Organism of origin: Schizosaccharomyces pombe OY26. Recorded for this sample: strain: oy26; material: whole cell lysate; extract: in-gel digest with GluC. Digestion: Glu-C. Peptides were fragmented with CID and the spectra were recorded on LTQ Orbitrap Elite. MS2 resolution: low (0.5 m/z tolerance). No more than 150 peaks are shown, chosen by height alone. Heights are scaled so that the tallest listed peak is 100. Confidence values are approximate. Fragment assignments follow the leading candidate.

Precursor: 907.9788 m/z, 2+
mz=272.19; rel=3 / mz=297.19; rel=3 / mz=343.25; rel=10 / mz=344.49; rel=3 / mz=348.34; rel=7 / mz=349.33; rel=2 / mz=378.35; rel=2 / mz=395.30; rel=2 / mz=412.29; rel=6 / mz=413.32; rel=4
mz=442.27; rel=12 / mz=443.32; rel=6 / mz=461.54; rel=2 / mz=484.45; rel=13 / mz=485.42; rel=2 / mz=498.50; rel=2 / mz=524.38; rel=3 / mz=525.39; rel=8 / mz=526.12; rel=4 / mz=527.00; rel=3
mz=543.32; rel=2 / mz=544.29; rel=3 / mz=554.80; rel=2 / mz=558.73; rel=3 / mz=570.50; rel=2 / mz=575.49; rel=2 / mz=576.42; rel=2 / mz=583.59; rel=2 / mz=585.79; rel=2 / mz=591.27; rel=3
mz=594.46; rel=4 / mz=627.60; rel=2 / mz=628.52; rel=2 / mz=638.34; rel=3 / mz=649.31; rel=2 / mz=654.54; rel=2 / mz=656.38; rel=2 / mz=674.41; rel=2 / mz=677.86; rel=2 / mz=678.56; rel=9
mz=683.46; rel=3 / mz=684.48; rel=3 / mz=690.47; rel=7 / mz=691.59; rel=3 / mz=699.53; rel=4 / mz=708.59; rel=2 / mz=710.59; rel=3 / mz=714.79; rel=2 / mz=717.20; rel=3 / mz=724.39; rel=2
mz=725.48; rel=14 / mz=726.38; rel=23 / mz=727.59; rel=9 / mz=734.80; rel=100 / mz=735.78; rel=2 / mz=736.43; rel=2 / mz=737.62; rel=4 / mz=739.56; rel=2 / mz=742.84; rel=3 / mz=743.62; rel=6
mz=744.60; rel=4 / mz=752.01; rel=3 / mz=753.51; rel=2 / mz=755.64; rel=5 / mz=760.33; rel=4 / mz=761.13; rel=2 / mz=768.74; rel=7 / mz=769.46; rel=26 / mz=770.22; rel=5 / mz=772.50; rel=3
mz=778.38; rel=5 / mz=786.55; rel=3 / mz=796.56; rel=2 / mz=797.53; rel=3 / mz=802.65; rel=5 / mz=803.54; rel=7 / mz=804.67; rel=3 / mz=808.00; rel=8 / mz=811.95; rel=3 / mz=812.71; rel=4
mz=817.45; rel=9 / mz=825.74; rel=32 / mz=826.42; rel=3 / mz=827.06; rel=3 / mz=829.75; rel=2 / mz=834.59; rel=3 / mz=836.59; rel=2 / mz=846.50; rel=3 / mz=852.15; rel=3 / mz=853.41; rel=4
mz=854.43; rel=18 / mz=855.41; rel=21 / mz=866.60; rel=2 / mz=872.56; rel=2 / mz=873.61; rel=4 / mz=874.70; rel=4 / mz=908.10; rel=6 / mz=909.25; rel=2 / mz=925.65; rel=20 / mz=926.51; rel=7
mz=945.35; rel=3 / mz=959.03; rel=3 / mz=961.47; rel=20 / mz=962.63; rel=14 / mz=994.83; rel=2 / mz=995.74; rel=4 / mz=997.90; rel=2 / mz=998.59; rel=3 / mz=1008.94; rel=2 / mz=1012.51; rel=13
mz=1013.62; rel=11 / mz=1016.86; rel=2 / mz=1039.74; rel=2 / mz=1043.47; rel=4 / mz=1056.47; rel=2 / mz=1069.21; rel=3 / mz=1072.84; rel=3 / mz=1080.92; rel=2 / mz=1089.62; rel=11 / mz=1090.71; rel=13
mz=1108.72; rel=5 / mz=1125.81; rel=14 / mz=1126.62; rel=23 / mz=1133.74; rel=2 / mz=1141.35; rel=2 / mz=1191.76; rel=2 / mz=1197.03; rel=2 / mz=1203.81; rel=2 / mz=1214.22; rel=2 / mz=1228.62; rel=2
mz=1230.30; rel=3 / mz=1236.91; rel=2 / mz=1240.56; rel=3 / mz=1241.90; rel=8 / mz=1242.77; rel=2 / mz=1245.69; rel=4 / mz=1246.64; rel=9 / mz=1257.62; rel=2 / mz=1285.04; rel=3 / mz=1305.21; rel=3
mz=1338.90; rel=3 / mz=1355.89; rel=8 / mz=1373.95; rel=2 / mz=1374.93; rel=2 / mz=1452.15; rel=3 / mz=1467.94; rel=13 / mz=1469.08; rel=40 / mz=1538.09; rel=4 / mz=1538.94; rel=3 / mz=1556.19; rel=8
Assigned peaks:
348.34 y3
690.47 y6
803.54 y7
961.47 y9
1089.62 y10
1245.69 y12
272.19 b3
343.25 b4
442.27 b5
570.50 b6
726.38 b8
854.43 b9
925.65 b10
1012.51 b11
1125.81 b12
1467.94 b15
734.80 b15^2
872.56 y8-18
1228.62 y12-17
1108.72 b12-17
825.74 b17-18^2
691.59 y6 13C
804.67 y7 13C
926.51 b10 13C
962.63 y9 13C
1013.62 b11 13C
Best match: (ac)-SAAAVKGVQASLDNLSLE (confidence 99%)
PTMs: acetylation on the N-terminus | Intensity explained: 41% | Bonds covered: 10 of 17 | Source protein: Threonine--tRNA ligase, cytoplasmic (ths1, P87144) | Residues: 2-19 | Species: Schizosaccharomyces pombe | Precursor neutral mass: 1813.943 Da | Residues the ladder does not order: S1-A3, G7-V8, D13-L15, S16-E18